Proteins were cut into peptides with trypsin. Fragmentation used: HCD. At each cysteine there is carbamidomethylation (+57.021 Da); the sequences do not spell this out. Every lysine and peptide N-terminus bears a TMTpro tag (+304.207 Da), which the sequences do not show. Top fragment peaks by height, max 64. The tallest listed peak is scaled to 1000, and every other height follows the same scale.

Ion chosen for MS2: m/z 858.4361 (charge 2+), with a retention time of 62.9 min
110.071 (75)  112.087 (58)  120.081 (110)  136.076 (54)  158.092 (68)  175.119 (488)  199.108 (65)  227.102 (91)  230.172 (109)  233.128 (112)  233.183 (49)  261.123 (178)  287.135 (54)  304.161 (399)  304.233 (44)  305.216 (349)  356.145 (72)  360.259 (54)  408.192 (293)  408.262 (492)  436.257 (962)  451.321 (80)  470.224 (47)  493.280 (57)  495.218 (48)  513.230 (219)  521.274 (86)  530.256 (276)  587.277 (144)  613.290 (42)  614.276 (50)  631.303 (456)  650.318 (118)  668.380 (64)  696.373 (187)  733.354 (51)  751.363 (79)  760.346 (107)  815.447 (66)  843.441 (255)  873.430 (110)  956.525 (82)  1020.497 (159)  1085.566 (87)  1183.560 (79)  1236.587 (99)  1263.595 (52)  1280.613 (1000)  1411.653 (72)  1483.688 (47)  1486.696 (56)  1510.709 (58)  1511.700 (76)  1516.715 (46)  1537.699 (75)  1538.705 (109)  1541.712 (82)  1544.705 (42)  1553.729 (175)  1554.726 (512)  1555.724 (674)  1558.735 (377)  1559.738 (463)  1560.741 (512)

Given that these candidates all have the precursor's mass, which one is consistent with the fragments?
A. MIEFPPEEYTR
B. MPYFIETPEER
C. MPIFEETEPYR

(B)
Ion types: b and y; matched: 3 for A, 14 for B and 4 for C.

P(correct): 0.99
Assigned peaks: {"immonium R-NH3": 112.087, "immonium F": 120.081, "immonium Y": 136.076, "y1-NH3": 158.092, "y1": 175.119, "int(TP)": 199.108, "int(PE)": 227.102, "int(PY-CO)": 233.128, "int(PY)": 261.123, "y2-NH3": 287.135, "y2": 304.161, "intact tag": 305.216, "int(PEE)": 356.145, "int(PYF)": 408.192, "a1": 408.262, "b1": 436.257, "y4-NH3": 513.230, "int(PYFI)": 521.274, "y4": 530.256, "y5-H2O": 613.290, "y5-NH3": 614.276, "y5": 631.303, "int(PYFIE)": 650.318, "a3": 668.380, "b3": 696.373, "int(PYFIET)": 751.363, "y6": 760.346, "a4": 815.447, "b4": 843.441, "y7": 873.430, "b5": 956.525, "y8": 1020.497, "b6": 1085.566, "y9": 1183.560, "y10-NH3": 1263.595, "y10": 1280.613}